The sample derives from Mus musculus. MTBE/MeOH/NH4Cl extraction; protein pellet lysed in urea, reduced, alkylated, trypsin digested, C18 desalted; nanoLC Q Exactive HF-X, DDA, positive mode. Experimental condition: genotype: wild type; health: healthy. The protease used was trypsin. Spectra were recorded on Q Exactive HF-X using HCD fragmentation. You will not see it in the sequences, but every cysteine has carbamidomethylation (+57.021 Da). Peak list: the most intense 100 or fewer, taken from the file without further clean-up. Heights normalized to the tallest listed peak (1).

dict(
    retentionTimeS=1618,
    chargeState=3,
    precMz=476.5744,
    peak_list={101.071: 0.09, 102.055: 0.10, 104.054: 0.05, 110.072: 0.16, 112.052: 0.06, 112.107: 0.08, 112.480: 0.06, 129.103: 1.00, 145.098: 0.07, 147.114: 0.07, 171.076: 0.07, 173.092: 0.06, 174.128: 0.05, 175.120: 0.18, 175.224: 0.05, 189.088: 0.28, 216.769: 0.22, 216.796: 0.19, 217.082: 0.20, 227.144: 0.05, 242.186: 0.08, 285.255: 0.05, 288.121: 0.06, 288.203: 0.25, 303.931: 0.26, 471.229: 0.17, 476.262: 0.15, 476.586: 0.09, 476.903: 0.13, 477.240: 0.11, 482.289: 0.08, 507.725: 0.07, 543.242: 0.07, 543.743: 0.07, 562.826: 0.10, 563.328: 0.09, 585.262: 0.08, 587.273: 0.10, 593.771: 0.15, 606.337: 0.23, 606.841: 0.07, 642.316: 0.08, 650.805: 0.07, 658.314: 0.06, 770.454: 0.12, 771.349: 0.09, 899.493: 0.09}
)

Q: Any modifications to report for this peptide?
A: Nope.

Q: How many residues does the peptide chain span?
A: Its length is 12 residues.

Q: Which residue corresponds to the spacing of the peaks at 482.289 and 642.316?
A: gap=160.027; residue=cysteine (C) with carbamidomethylation; residue mass=160.031

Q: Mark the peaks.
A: y1+ at 175.120, y2+ at 288.203, y4+ at 482.289, y5+ at 642.316, y6+ at 771.349, y8++ at 507.725, y9++ at 543.242, y10++ at 593.771, b2+ at 242.186, y10-NH3++ at 585.262, Imm-E at 102.055, Imm-H at 110.072, y9++ 13C at 543.743

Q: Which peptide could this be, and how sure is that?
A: LKTANEECGHLR
Probability: 0.99
Not ruled out: none in contention

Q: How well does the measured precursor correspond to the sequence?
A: The calculated value is m/z 476.5735, and the resulting error is +1.9 ppm.

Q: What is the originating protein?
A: FYVE and coiled-coil domain-containing protein 1 (Fyco1, Q8VDC1), residues 977 to 988.

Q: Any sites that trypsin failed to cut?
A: 1 (after K2).